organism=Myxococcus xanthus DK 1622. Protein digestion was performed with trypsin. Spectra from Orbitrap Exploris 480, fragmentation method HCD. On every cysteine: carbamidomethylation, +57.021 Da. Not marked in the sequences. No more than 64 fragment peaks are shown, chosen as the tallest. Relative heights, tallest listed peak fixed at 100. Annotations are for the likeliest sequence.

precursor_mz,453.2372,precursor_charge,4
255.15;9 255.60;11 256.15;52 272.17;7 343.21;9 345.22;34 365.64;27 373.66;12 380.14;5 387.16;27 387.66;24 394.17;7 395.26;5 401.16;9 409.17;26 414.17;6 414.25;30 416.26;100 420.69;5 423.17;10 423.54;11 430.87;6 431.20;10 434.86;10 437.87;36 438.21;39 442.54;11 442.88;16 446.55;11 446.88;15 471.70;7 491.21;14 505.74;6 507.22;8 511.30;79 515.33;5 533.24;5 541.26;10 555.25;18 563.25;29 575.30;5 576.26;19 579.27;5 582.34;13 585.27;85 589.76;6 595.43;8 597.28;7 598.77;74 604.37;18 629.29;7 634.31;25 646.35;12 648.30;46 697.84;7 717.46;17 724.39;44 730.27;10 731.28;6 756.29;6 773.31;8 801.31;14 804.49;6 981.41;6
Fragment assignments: 345.22: y3, 416.26: y4, 515.33: y5, 629.29: b7, 505.74: b10²⁺, 541.26: b11²⁺, 598.77: b12²⁺, 648.30: b13²⁺, 697.84: b14²⁺, 589.76: b12-H2O²⁺, 414.17: int PSGGD
Leading candidate: KSPSGGDFPHADVVAVAR (90%)
Elemental formula: C79H124N24O25
Calculated monoisotopic mass: 1808.9169 Da
Bond coverage: 7 of 17
Protein: Indole-3-glycerol phosphate synthase (trpC, Q1CZH5)
Residues whose order the peaks leave open: K1-D7, F8-H10, V16-R18